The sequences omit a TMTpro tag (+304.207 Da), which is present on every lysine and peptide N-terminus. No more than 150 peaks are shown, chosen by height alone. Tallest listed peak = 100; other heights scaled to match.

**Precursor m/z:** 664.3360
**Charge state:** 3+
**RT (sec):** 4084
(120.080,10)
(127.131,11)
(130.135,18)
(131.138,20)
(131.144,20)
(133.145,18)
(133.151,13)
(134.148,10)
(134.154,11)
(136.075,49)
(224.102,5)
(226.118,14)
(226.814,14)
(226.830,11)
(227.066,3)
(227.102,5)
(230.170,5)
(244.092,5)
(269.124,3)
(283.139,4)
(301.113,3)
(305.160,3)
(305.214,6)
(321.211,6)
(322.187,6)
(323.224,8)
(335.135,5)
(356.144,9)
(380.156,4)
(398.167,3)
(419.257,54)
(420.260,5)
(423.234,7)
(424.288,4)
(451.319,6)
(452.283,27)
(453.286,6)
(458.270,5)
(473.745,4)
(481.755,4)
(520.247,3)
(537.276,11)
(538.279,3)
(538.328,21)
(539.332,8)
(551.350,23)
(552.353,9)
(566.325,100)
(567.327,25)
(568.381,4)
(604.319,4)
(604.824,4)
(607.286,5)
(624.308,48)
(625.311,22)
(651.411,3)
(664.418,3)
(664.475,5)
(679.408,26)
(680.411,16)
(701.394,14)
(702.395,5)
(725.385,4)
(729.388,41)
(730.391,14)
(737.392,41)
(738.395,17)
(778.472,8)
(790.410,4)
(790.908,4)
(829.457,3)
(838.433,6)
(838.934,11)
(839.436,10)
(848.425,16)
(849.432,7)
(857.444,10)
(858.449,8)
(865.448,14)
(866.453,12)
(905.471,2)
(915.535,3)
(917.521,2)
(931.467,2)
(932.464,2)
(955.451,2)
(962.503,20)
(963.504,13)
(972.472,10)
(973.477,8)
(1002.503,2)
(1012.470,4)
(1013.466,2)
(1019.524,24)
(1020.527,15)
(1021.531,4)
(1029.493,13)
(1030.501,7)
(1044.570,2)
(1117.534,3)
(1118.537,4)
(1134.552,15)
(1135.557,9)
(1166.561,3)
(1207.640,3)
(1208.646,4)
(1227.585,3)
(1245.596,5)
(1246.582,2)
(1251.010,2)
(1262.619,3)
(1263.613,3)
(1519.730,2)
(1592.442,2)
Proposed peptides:
- NFYQDGPQLSNTFR: 0.99
Modifications: only the fixed ones; Formula: C83[13C]7H132N22[15N]2O27; Theoretical neutral mass: 1989.9869 Da; Share of listed intensity explained: 74%; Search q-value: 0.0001; Observed mass: 1989.986 Da; Order taken from the database: F13-R14
What each peak is: 120.080 [immonium F]; 127.131 [reporter]; 130.135 [reporter]; 131.138 [reporter]; 131.144 [reporter]; 133.145 [reporter]; 133.151 [reporter]; 134.148 [reporter]; 134.154 [reporter]; 136.075 [immonium Y]; 226.118 [PQ internal]; 244.092 [QD internal]; 283.139 [GPQ internal]; 301.113 [QDG internal]; 305.160 [y2-NH3]; 305.214 [whole tag]; 322.187 [y2]; 398.167 [QDGP internal]; 419.257 [b1]; 420.260 [b1 13C]; 423.234 [y3]; 481.755 [y8++]; 520.247 [y4-NH3]; 537.276 [y4]; 538.279 [y4 13C]; 538.328 [a2]; 539.332 [a2 13C]; 566.325 [b2]; 567.327 [b2 13C]; 607.286 [y5-NH3]; 624.308 [y5]; 625.311 [y5 13C]; 701.394 [a3]; 702.395 [a3 13C]; 729.388 [b3]; 730.391 [b3 13C]; 737.392 [y6]; 738.395 [y6 13C]; 848.425 [y7-NH3]; 849.432 [y7-NH3 13C]; 857.444 [b4]; 858.449 [b4 13C]; 865.448 [y7]; 866.453 [y7 13C]; 955.451 [b5-NH3]; 962.503 [y8]; 963.504 [y8 13C]; 972.472 [b5]; 973.477 [b5 13C]; 1002.503 [y9-NH3]; 1012.470 [b6-NH3]; 1013.466 [b6-NH3 13C]; 1019.524 [y9]; 1020.527 [y9 13C]; 1021.531 [y9 13C2]; 1029.493 [b6]; 1030.501 [b6 13C]; 1117.534 [y10-NH3]; 1118.537 [y10-NH3 13C]; 1134.552 [y10]; 1135.557 [y10 13C]; 1262.619 [y11]; 1263.613 [y11 13C]

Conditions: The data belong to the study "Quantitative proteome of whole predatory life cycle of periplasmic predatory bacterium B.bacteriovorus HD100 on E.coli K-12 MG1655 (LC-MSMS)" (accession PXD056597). The sample comes from Bdellovibrio bacteriovorus HD100. Conditions of this sample: strain: HD100 and K-12 MG1655; material: cell pellet; genotype: wild type; medium: Ca/HEPES buffer. Peptides were produced with trypsin as the protease. Instrument of acquisition: Orbitrap Fusion Lumos.